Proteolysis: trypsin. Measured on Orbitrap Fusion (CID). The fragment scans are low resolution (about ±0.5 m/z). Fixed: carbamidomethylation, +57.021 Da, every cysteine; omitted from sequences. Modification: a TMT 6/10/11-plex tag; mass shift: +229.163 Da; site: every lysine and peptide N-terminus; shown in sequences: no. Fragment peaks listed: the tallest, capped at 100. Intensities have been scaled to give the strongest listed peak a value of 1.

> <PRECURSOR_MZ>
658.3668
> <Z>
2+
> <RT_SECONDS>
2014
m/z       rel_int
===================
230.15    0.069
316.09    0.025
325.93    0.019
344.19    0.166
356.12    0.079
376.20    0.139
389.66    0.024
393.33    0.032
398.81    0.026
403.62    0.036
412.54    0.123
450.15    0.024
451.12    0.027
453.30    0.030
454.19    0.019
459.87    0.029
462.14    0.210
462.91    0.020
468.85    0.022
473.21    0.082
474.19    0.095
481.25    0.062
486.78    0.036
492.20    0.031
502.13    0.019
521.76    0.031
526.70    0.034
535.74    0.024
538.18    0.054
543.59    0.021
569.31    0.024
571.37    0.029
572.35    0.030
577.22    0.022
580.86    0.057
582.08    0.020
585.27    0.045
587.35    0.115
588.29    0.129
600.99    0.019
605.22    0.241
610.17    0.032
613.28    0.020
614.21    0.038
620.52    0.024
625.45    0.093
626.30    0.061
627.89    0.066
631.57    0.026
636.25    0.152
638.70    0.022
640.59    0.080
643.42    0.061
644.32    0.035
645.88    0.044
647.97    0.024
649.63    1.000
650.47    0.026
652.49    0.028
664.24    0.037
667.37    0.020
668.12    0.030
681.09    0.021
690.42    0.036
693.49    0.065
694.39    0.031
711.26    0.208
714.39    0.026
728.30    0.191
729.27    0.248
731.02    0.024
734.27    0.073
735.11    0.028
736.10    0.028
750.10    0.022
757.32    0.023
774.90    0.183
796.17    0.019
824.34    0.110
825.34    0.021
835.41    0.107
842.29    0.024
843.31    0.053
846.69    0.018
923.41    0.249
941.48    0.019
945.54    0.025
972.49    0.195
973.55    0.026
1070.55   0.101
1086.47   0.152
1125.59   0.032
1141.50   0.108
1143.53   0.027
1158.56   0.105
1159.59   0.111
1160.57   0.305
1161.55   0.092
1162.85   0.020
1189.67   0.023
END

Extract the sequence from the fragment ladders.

The 2+ precursor ion, m/z 658.3668, has neutral mass 1314.719 Da.

y ions: C-terminus first, starting mass water plus a proton (19.018):
y(n) 492.20: +473.18 = residues not identified by this step
y(n) 605.22: +113.02 = L/I
y(n) 734.27: +129.05 = E
y(n) 835.41: +101.14 = T
y(n) 972.49: +137.08 = H
MH+ - last y ion: 343.24 = N with the terminal +229.16

Starting from a proton (1.007), the b series reads from the N-terminus:
b1 344.19: +343.18 = N with the terminal +229.16
b2 481.25: +137.06 = H
b4 711.26: +230.01 = possibly D + D, or E + T, or M + V
b5 824.34: +113.08 = L/I
b6 923.41: +99.07 = V
b7 1070.55: +147.14 = F
b8 1141.50: +70.95 = A
From the final b ion to the whole peptide (MH+ minus water): 156.22 = R

NHTEIVFAR matches; calculated mass 1314.725 Da. The mass differences alone cannot distinguish L from I.

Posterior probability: 99%
Ions assigned: 316.09 a1+, 344.19 b1+, 376.20 y3-NH3+, 462.14 b6++, 474.19 y4-H2O+, 481.25 b2+, 492.20 y4+, 588.29 y5-NH3+, 605.22 y5+, 649.63 p-H2O++, 711.26 b4+, 734.27 y6+, 735.11 y6+ M+1, 824.34 b5+, 825.34 b5+ M+1, 835.41 y7+, 923.41 b6+, 972.49 y8+, 973.55 y8+ M+1, 1070.55 b7+, 1141.50 b8+